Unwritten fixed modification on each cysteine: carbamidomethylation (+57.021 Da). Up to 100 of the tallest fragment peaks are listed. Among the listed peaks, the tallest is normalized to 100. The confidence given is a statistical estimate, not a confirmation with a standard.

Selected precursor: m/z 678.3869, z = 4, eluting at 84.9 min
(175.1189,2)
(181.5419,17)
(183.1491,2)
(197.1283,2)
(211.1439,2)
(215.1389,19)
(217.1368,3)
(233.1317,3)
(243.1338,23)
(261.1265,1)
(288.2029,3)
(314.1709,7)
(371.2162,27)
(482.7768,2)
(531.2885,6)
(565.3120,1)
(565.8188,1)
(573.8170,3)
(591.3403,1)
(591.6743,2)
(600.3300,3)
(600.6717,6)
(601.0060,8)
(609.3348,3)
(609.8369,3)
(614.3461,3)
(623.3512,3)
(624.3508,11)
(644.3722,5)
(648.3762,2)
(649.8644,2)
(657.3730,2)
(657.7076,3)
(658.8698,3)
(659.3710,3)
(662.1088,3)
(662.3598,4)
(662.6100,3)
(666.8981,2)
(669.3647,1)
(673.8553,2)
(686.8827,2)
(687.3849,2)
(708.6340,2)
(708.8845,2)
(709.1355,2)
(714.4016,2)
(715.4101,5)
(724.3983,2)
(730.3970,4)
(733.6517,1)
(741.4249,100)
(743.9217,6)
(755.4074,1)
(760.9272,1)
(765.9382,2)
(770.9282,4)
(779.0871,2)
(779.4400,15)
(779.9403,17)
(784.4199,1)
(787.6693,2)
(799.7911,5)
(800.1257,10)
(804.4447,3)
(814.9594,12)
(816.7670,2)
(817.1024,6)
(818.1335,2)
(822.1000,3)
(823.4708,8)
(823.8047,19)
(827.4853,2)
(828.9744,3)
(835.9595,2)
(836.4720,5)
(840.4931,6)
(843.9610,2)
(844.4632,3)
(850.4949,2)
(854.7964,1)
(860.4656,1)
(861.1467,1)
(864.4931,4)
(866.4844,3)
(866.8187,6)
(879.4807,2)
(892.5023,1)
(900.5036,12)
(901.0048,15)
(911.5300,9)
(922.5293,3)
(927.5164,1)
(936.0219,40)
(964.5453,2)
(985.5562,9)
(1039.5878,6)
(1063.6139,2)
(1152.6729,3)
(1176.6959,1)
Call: LEAPLEELRALHSVLQAVPLNELR
Certainty: 99%
Formula: C121H204N34O36 | Calculated monoisotopic mass: 2709.5177 Da | Mass error: +0.3 ppm | Bonds covered: 14 of 23 | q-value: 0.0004 | Source protein: 26S proteasome non-ATPase regulatory subunit 5 (PSMD5, Q16401) | Organism: Homo sapiens
Identified fragments: 175.1189 -> y1, 288.2029 -> y2, 531.2885 -> y4, 644.3722 -> y5, 741.4249 -> y6, 371.2162 -> y6²⁺, 840.4931 -> y7, 911.5300 -> y8, 1039.5878 -> y9, 1152.6729 -> y10, 799.7911 -> y21³⁺, 823.4708 -> y22³⁺, 866.4844 -> y23³⁺, 243.1338 -> b2, 314.1709 -> b3, 686.8827 -> b12²⁺, 730.3970 -> b13²⁺, 836.4720 -> b15²⁺, 900.5036 -> b16²⁺, 600.6717 -> b16³⁺, 936.0219 -> b17²⁺, 624.3508 -> b17³⁺, 985.5562 -> b18²⁺, 657.3730 -> b18³⁺, 724.3983 -> y6-NH3, 609.8369 -> b11-NH3²⁺, 770.9282 -> b14-H2O²⁺, 927.5164 -> b17-NH3²⁺, 215.1389 -> a2, 183.1491 -> int. PL-CO, 197.1283 -> int. VP, 211.1439 -> int. PL, 601.0060 -> b16³⁺ isotope, 657.7076 -> b18³⁺ isotope, 687.3849 -> b12²⁺ isotope, 800.1257 -> y21³⁺ isotope, 823.8047 -> y22³⁺ isotope, 866.8187 -> y23³⁺ isotope, 901.0048 -> b16²⁺ isotope

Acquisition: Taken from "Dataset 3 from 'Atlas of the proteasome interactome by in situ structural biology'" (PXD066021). The analysed material came from Homo sapiens. The protein sample was treated with trypsin for digestion. Run on Orbitrap Eclipse.